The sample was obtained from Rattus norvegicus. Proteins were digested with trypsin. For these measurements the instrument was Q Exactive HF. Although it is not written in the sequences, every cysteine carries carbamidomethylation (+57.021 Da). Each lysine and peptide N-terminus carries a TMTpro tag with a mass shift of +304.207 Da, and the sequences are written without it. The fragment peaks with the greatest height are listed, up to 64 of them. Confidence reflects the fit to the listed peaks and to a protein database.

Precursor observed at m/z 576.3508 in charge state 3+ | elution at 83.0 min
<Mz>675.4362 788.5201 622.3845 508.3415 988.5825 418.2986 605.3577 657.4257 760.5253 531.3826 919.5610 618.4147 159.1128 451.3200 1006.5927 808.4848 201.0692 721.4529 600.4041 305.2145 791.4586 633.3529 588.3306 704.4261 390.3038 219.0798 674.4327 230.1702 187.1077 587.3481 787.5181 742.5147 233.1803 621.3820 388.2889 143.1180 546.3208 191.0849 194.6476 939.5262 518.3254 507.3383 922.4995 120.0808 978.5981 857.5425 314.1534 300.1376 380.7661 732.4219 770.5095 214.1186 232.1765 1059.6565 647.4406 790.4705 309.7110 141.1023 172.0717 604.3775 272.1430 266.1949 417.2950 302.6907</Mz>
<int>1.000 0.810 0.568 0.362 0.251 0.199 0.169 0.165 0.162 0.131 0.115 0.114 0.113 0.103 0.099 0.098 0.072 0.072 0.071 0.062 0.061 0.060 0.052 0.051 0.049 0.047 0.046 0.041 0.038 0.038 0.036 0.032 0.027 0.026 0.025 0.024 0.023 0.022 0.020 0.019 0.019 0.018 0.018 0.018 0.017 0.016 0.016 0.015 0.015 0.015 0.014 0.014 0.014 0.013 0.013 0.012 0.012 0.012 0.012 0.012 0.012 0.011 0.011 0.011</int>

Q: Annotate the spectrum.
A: y1 +K 451.32, y2 +G 508.34, y3 +N 622.38, y4 +V 721.45, y5 +S 808.48, y6 +M 939.53, b1 +I 418.30, b2 +L 531.38, b3 +S 618.41, b4 +G 675.44, b5 +I 788.52, b6 +M 919.56, b7 +S 1006.59, y3-H2O 604.38, y3-NH3 605.36, y4-NH3 704.43, y5-H2O 790.47, y5-NH3 791.46, y6-NH3 922.50, b3-H2O 600.40, b4-H2O 657.43, b5-H2O 770.51, b7-H2O 988.58, a1 390.30, a4 647.44, a5 760.53, a7 978.60, int SV-CO 159.11, int NG 172.07, int SV 187.11, int MS-CO 191.08, int MS-H2O 201.07, int VN 214.12, int MS 219.08, tag ion 305.21

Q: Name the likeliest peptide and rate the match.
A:
- ILSGIMSVNGK - 0.99

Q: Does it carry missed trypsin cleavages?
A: Missed cleavages: none.